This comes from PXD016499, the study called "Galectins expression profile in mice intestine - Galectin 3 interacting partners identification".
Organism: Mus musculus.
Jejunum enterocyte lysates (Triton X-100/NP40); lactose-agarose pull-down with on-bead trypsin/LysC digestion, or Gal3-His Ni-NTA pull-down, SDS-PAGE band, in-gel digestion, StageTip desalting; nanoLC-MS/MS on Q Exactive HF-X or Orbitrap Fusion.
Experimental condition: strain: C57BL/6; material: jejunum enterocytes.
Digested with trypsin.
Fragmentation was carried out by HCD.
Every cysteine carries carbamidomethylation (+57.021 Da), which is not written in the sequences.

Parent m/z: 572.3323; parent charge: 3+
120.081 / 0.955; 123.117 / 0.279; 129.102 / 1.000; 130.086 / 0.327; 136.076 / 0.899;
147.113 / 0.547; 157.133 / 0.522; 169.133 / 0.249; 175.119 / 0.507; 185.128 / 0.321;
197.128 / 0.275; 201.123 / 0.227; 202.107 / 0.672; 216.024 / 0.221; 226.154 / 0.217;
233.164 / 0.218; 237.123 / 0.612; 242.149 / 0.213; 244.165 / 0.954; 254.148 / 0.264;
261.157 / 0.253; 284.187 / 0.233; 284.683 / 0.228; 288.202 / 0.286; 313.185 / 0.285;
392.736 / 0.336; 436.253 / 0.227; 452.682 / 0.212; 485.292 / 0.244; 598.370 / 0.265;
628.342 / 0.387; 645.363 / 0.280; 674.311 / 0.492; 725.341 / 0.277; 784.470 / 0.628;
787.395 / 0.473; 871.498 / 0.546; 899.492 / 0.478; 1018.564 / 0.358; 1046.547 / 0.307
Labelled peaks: imm F at 120.081, y5++ at 244.165, y8 at 784.470, y9 at 871.498, a2 at 157.133, y10 at 1018.564, y8++ at 392.736, b2 at 185.128, b3 at 313.185, y13++ at 645.363, y6-H2O at 598.370, y9++ at 436.253
Potential peptides:
1. ALQLGTLFSPAEALKVG: 80%